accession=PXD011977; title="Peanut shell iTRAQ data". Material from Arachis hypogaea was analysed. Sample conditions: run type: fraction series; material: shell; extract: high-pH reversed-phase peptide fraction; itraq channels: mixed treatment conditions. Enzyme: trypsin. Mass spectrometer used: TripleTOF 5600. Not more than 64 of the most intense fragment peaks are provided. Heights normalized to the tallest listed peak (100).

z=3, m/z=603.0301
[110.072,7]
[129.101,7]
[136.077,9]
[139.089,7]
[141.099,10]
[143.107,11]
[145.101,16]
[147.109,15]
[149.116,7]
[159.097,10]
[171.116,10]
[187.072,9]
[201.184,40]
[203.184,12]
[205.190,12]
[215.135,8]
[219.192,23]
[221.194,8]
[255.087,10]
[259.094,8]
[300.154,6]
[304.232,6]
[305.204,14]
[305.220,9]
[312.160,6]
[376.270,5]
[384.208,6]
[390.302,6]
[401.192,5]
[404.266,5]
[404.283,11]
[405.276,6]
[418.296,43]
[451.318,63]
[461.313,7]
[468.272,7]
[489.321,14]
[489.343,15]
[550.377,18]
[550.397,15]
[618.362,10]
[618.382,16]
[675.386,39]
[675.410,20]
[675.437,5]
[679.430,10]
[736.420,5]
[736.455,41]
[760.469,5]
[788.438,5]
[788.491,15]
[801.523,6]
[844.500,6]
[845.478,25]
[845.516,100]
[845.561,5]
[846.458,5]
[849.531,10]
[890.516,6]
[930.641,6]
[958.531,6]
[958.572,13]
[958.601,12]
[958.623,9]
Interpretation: (itraq8)-LAEGLGILGEVK(itraq8)
Confidence in the match: 0.99
Molecular formula: C68[13C]14H143N19[15N]2O23 | Monoisotopic mass: 1806.1076 Da | Precursor error: -21.6 ppm | Matched intensity: 46% | Bonds covered: 11 of 11 | Precursor neutral mass: 1806.068 Da
Assignments:
m/z 451.318: y1
m/z 550.377: y2
m/z 679.430: y3
m/z 736.455: y4
m/z 849.531: y5
m/z 418.296: b1
m/z 489.343: b2
m/z 618.382: b3
m/z 675.386: b4
m/z 788.491: b5
m/z 845.516: b6
m/z 958.601: b7
m/z 390.302: a1
m/z 187.072: internal EG
m/z 300.154: internal EGL